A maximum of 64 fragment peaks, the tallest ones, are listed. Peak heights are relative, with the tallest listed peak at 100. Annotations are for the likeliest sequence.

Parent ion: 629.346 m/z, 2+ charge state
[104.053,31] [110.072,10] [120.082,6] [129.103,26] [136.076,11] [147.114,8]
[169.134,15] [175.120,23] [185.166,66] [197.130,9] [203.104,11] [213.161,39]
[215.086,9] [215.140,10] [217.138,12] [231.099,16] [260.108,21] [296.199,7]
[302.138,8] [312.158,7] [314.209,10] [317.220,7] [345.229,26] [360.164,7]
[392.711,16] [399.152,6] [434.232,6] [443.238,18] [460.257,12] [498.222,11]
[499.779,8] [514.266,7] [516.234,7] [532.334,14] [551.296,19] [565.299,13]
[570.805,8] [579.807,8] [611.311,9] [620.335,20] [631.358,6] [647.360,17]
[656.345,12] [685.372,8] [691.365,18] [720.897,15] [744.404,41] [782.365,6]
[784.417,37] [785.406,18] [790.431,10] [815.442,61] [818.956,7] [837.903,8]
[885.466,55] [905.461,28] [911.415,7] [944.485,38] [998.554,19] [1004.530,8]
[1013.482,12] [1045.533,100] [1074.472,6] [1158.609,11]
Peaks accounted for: y1+ = 175.12, y3+ = 345.23, y4+ = 460.26, y7+ = 744.40, y8+ = 815.44, y9+ = 944.49, y10+ = 1045.53, y11+ = 1158.61, y11++ = 579.81, b2+ = 213.16, b3+ = 314.21, y10-H2O++ = 514.27, y11-H2O++ = 570.81, b3-H2O+ = 296.20, b6-NH3+ = 611.31, a2+ = 185.17, internal-LT-H2O = 197.13, internal-TE-CO = 203.10, internal-LT = 215.14, internal-TE = 231.10, internal-TEA = 302.14
Best candidate: VLTEANGLDGLR
Reliability: 99%
PTMs: none; Elemental formula: C53H92N16O19; Monoisotopic mass: 1256.6725 Da; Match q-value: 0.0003; Residues the ladder does not order: N6-L8, G10-L11

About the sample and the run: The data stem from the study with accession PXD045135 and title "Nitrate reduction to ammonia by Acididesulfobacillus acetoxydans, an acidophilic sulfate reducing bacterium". Sample source (organism): Acididesulfobacillus acetoxydans. The sample: strain: DSM 29876; material: cells; medium: anoxic basal medium with glycerol and yeast extract; time: mid-exponential phase; treatment: nitrate as electron acceptor (20 mM nitrate). Proteins were cut into peptides with trypsin. Fragmentation was carried out by HCD, with Orbitrap Exploris 480 as the instrument.